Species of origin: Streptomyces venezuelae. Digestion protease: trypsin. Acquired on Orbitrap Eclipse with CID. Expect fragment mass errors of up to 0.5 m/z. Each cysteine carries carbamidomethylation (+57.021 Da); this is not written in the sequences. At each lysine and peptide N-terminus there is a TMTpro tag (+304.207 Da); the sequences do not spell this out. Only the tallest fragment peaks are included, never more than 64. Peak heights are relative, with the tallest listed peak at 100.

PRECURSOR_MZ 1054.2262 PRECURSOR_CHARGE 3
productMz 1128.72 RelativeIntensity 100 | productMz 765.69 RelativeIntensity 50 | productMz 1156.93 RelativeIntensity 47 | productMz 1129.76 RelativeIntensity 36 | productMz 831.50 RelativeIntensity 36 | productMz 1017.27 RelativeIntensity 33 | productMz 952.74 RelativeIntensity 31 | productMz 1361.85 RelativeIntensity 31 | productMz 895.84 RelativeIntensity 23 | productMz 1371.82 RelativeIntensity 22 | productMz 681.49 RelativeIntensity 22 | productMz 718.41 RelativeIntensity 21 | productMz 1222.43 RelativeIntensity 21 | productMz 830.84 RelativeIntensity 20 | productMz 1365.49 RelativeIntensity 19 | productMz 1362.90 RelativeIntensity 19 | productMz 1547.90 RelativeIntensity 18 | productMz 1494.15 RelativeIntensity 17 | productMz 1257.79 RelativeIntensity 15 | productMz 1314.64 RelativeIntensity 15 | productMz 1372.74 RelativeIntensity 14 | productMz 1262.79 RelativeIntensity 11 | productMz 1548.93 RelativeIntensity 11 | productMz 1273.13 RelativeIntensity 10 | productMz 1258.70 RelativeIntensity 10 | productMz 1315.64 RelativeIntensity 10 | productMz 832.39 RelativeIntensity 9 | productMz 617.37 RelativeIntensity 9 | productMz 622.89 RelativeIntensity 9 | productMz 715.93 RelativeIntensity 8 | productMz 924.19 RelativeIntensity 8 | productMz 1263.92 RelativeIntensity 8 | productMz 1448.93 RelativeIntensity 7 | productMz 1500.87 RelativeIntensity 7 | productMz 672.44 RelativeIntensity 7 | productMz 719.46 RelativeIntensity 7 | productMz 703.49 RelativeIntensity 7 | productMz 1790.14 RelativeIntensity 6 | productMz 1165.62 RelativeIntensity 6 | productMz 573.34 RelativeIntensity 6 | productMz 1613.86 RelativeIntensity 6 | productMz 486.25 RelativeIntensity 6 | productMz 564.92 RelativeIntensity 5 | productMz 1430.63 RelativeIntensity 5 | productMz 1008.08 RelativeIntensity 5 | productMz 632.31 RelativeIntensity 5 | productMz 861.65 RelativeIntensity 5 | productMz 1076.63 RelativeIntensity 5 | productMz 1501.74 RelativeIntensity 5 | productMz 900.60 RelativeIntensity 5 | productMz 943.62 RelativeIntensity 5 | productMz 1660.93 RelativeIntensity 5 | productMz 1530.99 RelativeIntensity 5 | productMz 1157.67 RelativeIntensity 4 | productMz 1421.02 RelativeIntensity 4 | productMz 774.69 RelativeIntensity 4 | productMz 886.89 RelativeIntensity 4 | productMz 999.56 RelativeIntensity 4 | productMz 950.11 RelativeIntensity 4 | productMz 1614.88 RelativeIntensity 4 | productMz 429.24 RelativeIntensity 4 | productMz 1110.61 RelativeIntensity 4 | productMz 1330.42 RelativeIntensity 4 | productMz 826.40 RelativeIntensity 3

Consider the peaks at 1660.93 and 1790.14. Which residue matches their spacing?
Observed difference: 129.21. Matching residue: glutamate (E). Residue mass: 129.04.

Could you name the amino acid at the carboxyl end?
Arginine, written R.

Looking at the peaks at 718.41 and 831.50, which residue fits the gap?
With a residue mass of 113.08, leucine or isoleucine (L/I) matches the gap of 113.09.

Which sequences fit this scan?
#1 GIDLGTTNSVVSVLEGGEPTVITNAEGAR, 0.99

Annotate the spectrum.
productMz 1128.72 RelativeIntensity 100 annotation y11 | productMz 765.69 RelativeIntensity 50 annotation unknown | productMz 1156.93 RelativeIntensity 47 annotation b21-H2O++ | productMz 1129.76 RelativeIntensity 36 annotation y11 isotope | productMz 831.50 RelativeIntensity 36 annotation y8 | productMz 1017.27 RelativeIntensity 33 annotation b18++ | productMz 952.74 RelativeIntensity 31 annotation b17++ | productMz 1361.85 RelativeIntensity 31 annotation b11 | productMz 895.84 RelativeIntensity 23 annotation b15++ | productMz 1371.82 RelativeIntensity 22 annotation y14 | productMz 681.49 RelativeIntensity 22 annotation b11++ | productMz 718.41 RelativeIntensity 21 annotation y7 | productMz 1222.43 RelativeIntensity 21 annotation b22++ | productMz 830.84 RelativeIntensity 20 annotation b14++ | productMz 1365.49 RelativeIntensity 19 annotation b25++ | productMz 1362.90 RelativeIntensity 19 annotation b11 isotope | productMz 1547.90 RelativeIntensity 18 annotation b13 | productMz 1494.15 RelativeIntensity 17 annotation b28++ | productMz 1257.79 RelativeIntensity 15 annotation y12 | productMz 1314.64 RelativeIntensity 15 annotation y13 | productMz 1372.74 RelativeIntensity 14 annotation y14 isotope | productMz 1262.79 RelativeIntensity 11 annotation b10 | productMz 1548.93 RelativeIntensity 11 annotation b13 isotope | productMz 1273.13 RelativeIntensity 10 annotation b23++ | productMz 1258.70 RelativeIntensity 10 annotation y12 isotope | productMz 1315.64 RelativeIntensity 10 annotation y13 isotope | productMz 832.39 RelativeIntensity 9 annotation y8 isotope | productMz 617.37 RelativeIntensity 9 annotation y6 | productMz 622.89 RelativeIntensity 9 annotation unknown | productMz 715.93 RelativeIntensity 8 annotation unknown | productMz 924.19 RelativeIntensity 8 annotation b16++ | productMz 1263.92 RelativeIntensity 8 annotation unknown | productMz 1448.93 RelativeIntensity 7 annotation b12 | productMz 1500.87 RelativeIntensity 7 annotation y15 | productMz 672.44 RelativeIntensity 7 annotation unknown | productMz 719.46 RelativeIntensity 7 annotation y7 isotope | productMz 703.49 RelativeIntensity 7 annotation b4 | productMz 1790.14 RelativeIntensity 6 annotation b15 | productMz 1165.62 RelativeIntensity 6 annotation b21++ | productMz 573.34 RelativeIntensity 6 annotation unknown | productMz 1613.86 RelativeIntensity 6 annotation y16 | productMz 486.25 RelativeIntensity 6 annotation y5-NH3 | productMz 564.92 RelativeIntensity 5 annotation y11++ | productMz 1430.63 RelativeIntensity 5 annotation unknown | productMz 1008.08 RelativeIntensity 5 annotation b18-H2O++ | productMz 632.31 RelativeIntensity 5 annotation unknown | productMz 861.65 RelativeIntensity 5 annotation b6 | productMz 1076.63 RelativeIntensity 5 annotation b8 | productMz 1501.74 RelativeIntensity 5 annotation y15 isotope | productMz 900.60 RelativeIntensity 5 annotation y18++ | productMz 943.62 RelativeIntensity 5 annotation b17-H2O++ | productMz 1660.93 RelativeIntensity 5 annotation b14 | productMz 1530.99 RelativeIntensity 5 annotation b13-NH3 | productMz 1157.67 RelativeIntensity 4 annotation unknown | productMz 1421.02 RelativeIntensity 4 annotation unknown | productMz 774.69 RelativeIntensity 4 annotation unknown | productMz 886.89 RelativeIntensity 4 annotation unknown | productMz 999.56 RelativeIntensity 4 annotation y20++ | productMz 950.11 RelativeIntensity 4 annotation y19++ | productMz 1614.88 RelativeIntensity 4 annotation y16 isotope | productMz 429.24 RelativeIntensity 4 annotation unknown | productMz 1110.61 RelativeIntensity 4 annotation y11-H2O | productMz 1330.42 RelativeIntensity 4 annotation unknown | productMz 826.40 RelativeIntensity 3 annotation unknown

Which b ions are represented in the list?
b4, b6, b8, b10, b11, b12, b13, b14, b15, b16, b17, b18, b21, b22, b23, b25 and b28.

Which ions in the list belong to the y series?
y6, y7, y8, y11, y12, y13, y14, y15, y16, y18, y19 and y20.

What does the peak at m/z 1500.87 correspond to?
The identity of the m/z 1500.87 peak is y15: the last 15 residues (EGGEPTVITNAEGAR), charge 1+.